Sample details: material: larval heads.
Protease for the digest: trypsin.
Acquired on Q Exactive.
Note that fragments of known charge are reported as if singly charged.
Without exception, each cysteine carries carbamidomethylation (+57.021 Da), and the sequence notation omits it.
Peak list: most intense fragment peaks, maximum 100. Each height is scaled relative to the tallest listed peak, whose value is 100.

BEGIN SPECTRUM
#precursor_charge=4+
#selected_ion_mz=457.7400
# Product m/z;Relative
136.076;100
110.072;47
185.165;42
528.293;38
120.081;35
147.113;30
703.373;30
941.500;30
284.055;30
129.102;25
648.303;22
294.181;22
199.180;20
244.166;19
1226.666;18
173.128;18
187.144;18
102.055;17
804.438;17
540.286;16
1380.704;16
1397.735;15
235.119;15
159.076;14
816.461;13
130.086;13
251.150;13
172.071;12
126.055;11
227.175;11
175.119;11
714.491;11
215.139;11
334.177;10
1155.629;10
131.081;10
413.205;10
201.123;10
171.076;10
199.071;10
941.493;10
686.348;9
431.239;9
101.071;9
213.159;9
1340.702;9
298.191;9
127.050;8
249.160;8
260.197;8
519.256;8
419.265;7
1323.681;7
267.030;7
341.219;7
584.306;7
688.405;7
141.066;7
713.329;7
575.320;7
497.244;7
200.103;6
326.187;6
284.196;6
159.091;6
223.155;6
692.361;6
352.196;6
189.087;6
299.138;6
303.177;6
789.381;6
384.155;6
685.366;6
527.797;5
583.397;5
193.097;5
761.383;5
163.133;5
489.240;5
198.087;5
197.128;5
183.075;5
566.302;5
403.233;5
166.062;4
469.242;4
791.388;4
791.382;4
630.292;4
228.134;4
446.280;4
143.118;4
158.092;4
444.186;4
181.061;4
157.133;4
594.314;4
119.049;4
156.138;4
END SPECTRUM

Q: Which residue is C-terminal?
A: Lysine, written K.

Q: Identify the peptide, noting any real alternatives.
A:
  ESLTGNATLHLYPHFK | 99%

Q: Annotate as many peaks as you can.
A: a_1 = 102.055, immonium H = 110.072, immonium F = 120.081, y_1-H2O = 129.102, y_1-NH3 = 130.086, immonium Y = 136.076, y_1 = 147.113, a_2 = 189.087, b_2-H2O = 199.071, y_2 = 294.181, y_8+++ = 352.196, b_4-H2O = 413.205, y_3 = 431.239, y_8++ = 527.797, y_4 = 528.293, y_6 = 804.438, y_7 = 941.500, y_9 = 1155.629, y_10 = 1226.666, y_11-NH3 = 1323.681, y_11 = 1340.702, y_12 = 1397.735